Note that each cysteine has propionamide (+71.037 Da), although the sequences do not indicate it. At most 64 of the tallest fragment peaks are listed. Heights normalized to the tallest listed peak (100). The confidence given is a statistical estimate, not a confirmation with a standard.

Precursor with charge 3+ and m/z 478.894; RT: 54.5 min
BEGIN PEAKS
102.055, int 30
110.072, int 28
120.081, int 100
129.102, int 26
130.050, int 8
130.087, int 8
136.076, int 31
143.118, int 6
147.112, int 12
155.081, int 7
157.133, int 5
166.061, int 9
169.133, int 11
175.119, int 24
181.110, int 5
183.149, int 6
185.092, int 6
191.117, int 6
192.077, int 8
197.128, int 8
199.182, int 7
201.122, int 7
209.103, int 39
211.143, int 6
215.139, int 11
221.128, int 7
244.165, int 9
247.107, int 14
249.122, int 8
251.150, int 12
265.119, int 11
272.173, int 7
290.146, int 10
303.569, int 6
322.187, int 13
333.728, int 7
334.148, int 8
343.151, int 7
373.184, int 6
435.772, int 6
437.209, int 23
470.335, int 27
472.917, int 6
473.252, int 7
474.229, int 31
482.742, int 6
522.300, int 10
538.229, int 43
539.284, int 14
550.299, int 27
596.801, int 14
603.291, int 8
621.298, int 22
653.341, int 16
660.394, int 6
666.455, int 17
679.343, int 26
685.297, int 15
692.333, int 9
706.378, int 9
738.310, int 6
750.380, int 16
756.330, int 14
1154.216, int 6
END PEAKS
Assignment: AHLDIEAFTM(ox)DR, secure, 99%
Mods: oxidation on M10 | Elemental formula: C61H95N17O21S | Calculated monoisotopic mass: 1433.6609 Da | Matched intensity: 58% | Protein: Argininosuccinate synthase (ASS1, P14568) | Residues: 293-304 | Organism: Bos taurus | Measured neutral mass: 1433.660 Da | Order taken from the database: A1-H2, T9-M10
Peak identities: 120.081 imm F; 538.229 y4; 209.103 b2; 474.229 y4-64; 102.055 imm E; 110.072 imm H; 550.299 b5; 679.343 b6; 175.119 y1; 437.209 b4; 621.298 y5-64; 750.380 b7; 685.297 y5; 756.330 y6; 322.187 b3; 251.150 internal HL; 522.300 a5; 290.146 y2; 692.333 y6-64; 249.122 internal FT; 334.148 y5-18^2; 343.151 y5^2; 221.128 internal FT-28; 373.184 y3-64; 181.110 a2

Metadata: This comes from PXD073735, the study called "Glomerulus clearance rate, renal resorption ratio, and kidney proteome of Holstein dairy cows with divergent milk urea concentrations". In terms of species, the sample is from Bos taurus. Experimental condition: strain: German Holstein; material: kidney cortex and medulla; medium: total mixed ration, 15% crude protein. The proteins had been digested by trypsin. Data were collected on Q Exactive HF.